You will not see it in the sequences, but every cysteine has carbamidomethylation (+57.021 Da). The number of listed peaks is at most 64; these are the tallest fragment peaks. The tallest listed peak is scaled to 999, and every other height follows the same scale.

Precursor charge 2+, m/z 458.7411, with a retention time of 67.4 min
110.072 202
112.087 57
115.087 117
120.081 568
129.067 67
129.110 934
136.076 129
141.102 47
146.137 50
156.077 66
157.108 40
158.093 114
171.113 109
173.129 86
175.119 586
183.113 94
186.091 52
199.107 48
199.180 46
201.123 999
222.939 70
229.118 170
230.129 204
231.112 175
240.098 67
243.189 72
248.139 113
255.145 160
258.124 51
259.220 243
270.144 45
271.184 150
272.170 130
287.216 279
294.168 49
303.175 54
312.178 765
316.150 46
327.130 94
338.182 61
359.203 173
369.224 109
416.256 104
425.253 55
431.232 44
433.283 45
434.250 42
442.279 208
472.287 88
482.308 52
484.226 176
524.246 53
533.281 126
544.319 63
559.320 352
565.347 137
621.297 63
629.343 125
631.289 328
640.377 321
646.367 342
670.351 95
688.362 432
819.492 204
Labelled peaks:
175.119  y1 +R
272.170  y2 +P
359.203  y3 +S
472.287  y4 +L
559.320  y5 +S
688.362  y6 +E
229.118  b2 +DL
157.108  y1-H2O
158.093  y1-NH3
255.145  y2-NH3
670.351  y6-H2O
201.123  a2
112.087  imm. R-NH3
Proposed peptide: DLESLSPR 99%
Modifications: none
Elemental formula: C38H65N11O15
Calculated mass: 915.4662 Da
Matched intensity: 30%
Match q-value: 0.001
From protein: Protein FAM131B (FAM131B, Q86XD5)
Position in protein: 292-299
Neutral mass: 915.468 Da
Residues whose order the peaks leave open: D1-L2

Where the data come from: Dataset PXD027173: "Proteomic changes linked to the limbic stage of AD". Source organism: Homo sapiens. Sample details: material: brain tissue, entorhinal cortex; clinical group: Alzheimer's disease (Braak stage III-IV); extract: NAS-d3 chemical acetylation, unenriched peptides (global proteome and acetylome). Proteins were proteolysed with trypsin. Acquired on Q Exactive HF with HCD.